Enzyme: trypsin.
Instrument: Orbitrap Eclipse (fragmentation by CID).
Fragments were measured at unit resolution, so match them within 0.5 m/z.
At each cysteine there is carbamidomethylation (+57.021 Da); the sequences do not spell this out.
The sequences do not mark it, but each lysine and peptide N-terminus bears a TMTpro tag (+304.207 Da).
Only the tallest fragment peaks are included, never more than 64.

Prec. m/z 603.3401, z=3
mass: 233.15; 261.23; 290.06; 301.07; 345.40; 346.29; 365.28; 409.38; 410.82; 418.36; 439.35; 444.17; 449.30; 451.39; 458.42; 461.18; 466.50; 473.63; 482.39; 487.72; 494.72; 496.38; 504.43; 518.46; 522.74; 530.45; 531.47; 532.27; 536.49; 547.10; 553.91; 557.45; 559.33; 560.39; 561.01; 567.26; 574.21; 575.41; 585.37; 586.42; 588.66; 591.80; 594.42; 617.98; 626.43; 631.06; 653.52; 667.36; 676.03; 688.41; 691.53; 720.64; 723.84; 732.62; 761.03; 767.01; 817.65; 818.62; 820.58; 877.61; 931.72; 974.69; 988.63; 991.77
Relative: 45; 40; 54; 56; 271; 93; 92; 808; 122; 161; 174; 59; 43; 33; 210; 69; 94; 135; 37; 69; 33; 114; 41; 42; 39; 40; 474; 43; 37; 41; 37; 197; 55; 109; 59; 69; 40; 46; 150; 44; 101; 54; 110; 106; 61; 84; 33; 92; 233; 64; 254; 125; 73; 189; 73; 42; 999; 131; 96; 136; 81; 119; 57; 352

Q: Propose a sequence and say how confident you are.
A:
- LICEGNPYVLGIR | 99%

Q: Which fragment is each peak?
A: y3 345.40 | y7²⁺ 409.38 | b4²⁺ 410.82 | b1 418.36 | b5²⁺ 439.35 | y4 458.42 | y8²⁺ 466.50 | b6²⁺ 496.38 | b2 531.47 | b2 13C 532.27 | y5 557.45 | y10²⁺ 559.33 | b8²⁺ 626.43 | b9²⁺ 676.03 | b3 691.53 | y6 720.64 | b10²⁺ 732.62 | b11²⁺ 761.03 | y7 or b12²⁺ 817.65 | b4 820.58 | b5 877.61 | y8 931.72 | y9 988.63 | b6 991.77